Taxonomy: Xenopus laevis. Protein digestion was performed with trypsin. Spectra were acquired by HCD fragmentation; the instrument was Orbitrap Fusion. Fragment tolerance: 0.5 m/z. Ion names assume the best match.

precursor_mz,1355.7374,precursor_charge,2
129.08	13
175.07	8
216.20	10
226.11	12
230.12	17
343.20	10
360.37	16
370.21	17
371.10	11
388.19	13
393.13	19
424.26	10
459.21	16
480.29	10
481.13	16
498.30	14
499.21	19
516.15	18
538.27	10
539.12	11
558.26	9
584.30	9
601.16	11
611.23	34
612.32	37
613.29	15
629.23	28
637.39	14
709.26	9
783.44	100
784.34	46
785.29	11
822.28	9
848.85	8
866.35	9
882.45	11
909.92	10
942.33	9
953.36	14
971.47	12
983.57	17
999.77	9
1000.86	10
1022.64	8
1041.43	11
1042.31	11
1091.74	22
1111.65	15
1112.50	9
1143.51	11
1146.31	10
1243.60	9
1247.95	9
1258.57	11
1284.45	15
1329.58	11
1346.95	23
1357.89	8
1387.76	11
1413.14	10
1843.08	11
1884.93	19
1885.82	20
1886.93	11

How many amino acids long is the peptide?
Peptide length = 26 residues.

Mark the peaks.
459.21 is y4, 558.26 is y5 +V, 783.44 is y7 +PQ, 882.45 is y8 +V, 983.57 is y9 +T, 1111.65 is y10 +Q, 1843.08 is y17, 230.12 is b2 +QT, 388.19 is b4 +AS, 516.15 is b5 +Q, 629.23 is b6 +I, 129.08 is y1-H2O, 343.20 is y3-NH3, 370.21 is b4-H2O, 498.30 is b5-H2O, 499.21 is b5-NH3, 611.23 is b6-H2O, 612.32 is b6-NH3, 709.26 is b7-NH3, 1346.95 is p-H2O++, 613.29 is b6-NH3 isotope, 784.34 is y7 isotope, 1112.50 is y10 isotope

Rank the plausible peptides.
QTASQIPAASLTESTLQTVPQVVNVK (99%)

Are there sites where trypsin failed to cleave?
There are none.

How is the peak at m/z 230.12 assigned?
Ion: b2. m/z: 230.12. Corresponds to the first 2 residues (QT), charge 1+.

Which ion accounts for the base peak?
The ion observed at m/z 783.44 is y7. It represents the last 7 residues (PQVVNVK), charge 1+.